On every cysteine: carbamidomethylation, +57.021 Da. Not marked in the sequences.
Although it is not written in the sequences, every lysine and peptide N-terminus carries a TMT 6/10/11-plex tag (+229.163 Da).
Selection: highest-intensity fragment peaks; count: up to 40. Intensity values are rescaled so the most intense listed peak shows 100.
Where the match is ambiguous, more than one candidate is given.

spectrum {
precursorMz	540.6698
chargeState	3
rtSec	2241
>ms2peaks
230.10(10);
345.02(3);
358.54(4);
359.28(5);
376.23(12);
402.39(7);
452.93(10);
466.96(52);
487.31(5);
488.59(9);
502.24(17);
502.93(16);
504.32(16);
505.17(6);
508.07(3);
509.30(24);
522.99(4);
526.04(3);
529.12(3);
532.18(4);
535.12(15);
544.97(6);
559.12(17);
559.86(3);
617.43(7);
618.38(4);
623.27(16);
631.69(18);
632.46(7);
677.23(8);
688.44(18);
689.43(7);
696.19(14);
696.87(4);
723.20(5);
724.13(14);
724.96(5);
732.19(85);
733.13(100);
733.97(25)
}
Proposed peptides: {"EKSEAIQK": "confident"}
Modifications: only the fixed ones
Formula: C63[13C]12H129N14[15N]3O21
Error: +0.8 ppm
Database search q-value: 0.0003
From protein: SUN domain-containing protein 1 (SUN1, O94901)
Protein positions: 447-454
Neutral mass: 1618.988 Da
Stretches of unproven order: none
Interpreted peaks:
376.23,y(1)+
402.39,b(3)++
452.93,y(6)++
466.96,b(4)++
487.31,y(2)-NH3+
502.24,b(5)++
504.32,y(2)+
505.17,y(2)+ M+1
559.12,b(6)++
617.43,y(3)+
618.38,y(3)+ M+1
631.69,y(7)++
688.44,y(4)+ or a(2)+

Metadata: Sample species: Homo sapiens. The sample: strain: SH-SY5Y; material: cell lysate; extract: streptavidin enrichment of probe-labelled proteins. Peptides were produced with trypsin as the protease. Recorded with CID fragmentation (instrument: Orbitrap Fusion Lumos). MS2 resolution: low (0.5 m/z tolerance).